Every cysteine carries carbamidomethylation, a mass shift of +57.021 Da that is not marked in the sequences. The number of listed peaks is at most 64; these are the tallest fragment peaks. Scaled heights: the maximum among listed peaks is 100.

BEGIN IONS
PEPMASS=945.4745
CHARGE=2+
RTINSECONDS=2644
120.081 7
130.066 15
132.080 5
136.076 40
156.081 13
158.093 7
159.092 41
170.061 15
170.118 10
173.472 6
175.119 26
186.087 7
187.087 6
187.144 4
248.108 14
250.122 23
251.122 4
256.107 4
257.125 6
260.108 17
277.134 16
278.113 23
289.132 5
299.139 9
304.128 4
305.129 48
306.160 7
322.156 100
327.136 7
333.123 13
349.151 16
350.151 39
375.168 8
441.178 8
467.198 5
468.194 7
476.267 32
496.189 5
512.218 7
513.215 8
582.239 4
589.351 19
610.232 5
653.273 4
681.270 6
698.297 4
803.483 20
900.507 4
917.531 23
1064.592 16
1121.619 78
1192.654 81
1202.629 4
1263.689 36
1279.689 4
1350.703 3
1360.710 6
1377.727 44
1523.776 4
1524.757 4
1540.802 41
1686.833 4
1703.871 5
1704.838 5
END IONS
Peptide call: WYYNAAGFNK(hib)LGLMR
Confidence: fairly confident
Formula: C89H128N22O22S
Calculated monoisotopic mass: 1888.9294 Da
Matched intensity: 75%
Bond coverage: 13 of 14
Source protein: Cytochrome b-c1 complex subunit 7 (Uqcrb, Q9D855)
Location: 20-34
Taxon: Mus musculus
Residues whose order the peaks leave open: G12-L13
Annotated peaks: 322.156: a2, 1192.654: y10, 1121.619: y9, 1377.727: y12, 159.092: imm(W), 1540.802: y13, 136.076: imm(Y), 350.151: b2, 1263.689: y11, 476.267: y4, 175.119: y1, 278.113: YN internal, 917.531: y7, 803.483: y6, 589.351: y5, 349.151: YNA internal, 1064.592: y8, 299.139: YY-CO internal, 513.215: b3, 441.178: YYN internal, 120.081: imm(F), 306.160: y2, 327.136: YY internal, 186.087: NA internal, 158.093: y1-NH3, 512.218: YYNA internal, 1360.710: y12-NH3, 257.125: NAA internal, 681.270: b5-NH3, 610.232: b4-NH3, 289.132: y2-NH3, 1703.871: y14, 1523.776: y13-NH3, 698.297: b5, 900.507: y7-NH3, 1686.833: y14-NH3

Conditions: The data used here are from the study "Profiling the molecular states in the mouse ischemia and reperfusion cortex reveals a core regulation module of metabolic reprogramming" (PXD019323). The analysed material came from Mus musculus. The protease here was trypsin. How were the spectra acquired? On Q Exactive Plus, using HCD.